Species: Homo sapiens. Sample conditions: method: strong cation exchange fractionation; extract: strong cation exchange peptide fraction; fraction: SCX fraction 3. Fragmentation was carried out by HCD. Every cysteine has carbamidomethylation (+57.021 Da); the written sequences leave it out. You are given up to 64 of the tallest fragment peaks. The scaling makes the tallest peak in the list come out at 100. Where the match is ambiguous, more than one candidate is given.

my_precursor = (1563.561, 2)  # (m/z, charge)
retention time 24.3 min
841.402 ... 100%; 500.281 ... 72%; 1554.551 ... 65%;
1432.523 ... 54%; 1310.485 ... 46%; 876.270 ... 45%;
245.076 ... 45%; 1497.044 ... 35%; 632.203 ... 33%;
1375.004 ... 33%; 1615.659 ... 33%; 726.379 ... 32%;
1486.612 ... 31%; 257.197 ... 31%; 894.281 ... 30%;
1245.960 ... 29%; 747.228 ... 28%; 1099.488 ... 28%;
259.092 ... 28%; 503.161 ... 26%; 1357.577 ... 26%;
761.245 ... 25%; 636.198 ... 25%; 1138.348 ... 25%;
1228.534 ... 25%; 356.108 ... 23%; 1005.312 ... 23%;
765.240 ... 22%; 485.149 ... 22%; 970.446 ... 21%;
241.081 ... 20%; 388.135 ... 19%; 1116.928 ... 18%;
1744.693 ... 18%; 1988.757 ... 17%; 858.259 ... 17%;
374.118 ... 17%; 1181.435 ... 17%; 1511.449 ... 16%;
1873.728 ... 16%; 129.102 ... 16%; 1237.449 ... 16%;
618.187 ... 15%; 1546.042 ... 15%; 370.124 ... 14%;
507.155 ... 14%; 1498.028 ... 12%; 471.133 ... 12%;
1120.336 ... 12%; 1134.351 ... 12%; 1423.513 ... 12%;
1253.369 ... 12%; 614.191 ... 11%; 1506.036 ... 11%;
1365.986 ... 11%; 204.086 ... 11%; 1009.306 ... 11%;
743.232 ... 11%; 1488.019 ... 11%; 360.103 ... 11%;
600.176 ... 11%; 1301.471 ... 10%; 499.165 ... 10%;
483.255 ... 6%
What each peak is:
mz,ion
507.155,y4
636.198,y5 +E
765.240,y6 +E
894.281,y7 +E
1009.306,y8 +D
1138.348,y9 +E
1253.369,y10 +D
1511.449,y12 +EE
257.197,b2 +KK
500.281,b4 +NE
726.379,b6 +PE
841.402,b7 +D
970.446,b8 +E
1099.488,b9 +E
1228.534,b10 +E
1357.577,b11 +E
1486.612,b12 +E
1615.659,b13 +E
1744.693,b14 +E
1873.728,b15 +E
1988.757,b16 +D
1116.928,b18++ +ED
1181.435,b19++ +E
1245.960,b20++ +E
1310.485,b21++ +E
1375.004,b22++ +E
1432.523,b23++ +D
1497.044,b24++ +E
245.076,y2-H2O
360.103,y3-H2O
618.187,y5-H2O
747.228,y6-H2O
876.270,y7-H2O
1120.336,y9-H2O
483.255,b4-NH3
1237.449,b20-NH3++
1301.471,b21-H2O++
1365.986,b22-H2O++
1423.513,b23-H2O++
1488.019,b24-H2O++
1554.551,p-H2O++
241.081,internal-EE-H2O
259.092,internal-EE
356.108,internal-EDE-H2O
370.124,internal-EEE-H2O
374.118,internal-EDE
388.135,internal-EEE
503.161,internal-EDEE
Rank 1: KKNEPEDEEEEEEEEDEDEEEEDED
Conf.: almost certain
Alternatives: -
Share of listed intensity explained: 84%
Bond coverage: 21 of 24
Protein: High mobility group protein B2 (HMGB2, P26583)
Organism: Homo sapiens
Observed mass: 3125.107 Da
Residues whose order the peaks leave open: N3-E4, P5-E6